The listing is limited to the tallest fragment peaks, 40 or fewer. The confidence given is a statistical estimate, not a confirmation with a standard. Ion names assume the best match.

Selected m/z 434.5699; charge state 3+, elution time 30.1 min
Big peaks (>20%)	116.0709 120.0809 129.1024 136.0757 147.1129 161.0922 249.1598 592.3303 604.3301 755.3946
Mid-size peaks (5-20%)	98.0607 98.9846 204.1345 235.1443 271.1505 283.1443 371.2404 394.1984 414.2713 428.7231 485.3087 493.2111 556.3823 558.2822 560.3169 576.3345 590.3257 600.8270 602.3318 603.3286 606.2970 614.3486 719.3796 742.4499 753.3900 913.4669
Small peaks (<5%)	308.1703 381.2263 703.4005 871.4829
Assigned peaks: 129.1024: y1-18, 147.1129: y1, 161.0922: a2, 204.1345: y2, 414.2713: y4, 485.3087: y5, 600.8270: y11^2, 614.3486: y6, 742.4499: y7, 871.4829: y8
Ranking:
1) TSELEKEAPLGK (almost certain, 99%)
Modified residues: none | Formula: C56H96N14O21 | Share of listed intensity explained: 26% | Bond coverage: 8 of 11 | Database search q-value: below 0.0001 | From protein: Remodeling and spacing factor 1 (Rsf1, E9PWW9) | Protein positions: 504-515 | Organism: Mus musculus | Precursor neutral mass: 1300.688 Da | Order not fixed by the main ion series: S2-L4, P9-L10

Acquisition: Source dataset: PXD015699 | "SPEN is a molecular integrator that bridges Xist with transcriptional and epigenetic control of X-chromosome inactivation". Taxon: Mus musculus. Sample details: material: nuclear extract; extract: GFP-trap immunoprecipitate. Enzyme: trypsin. Instrument: Q Exactive HF-X (fragmentation by HCD).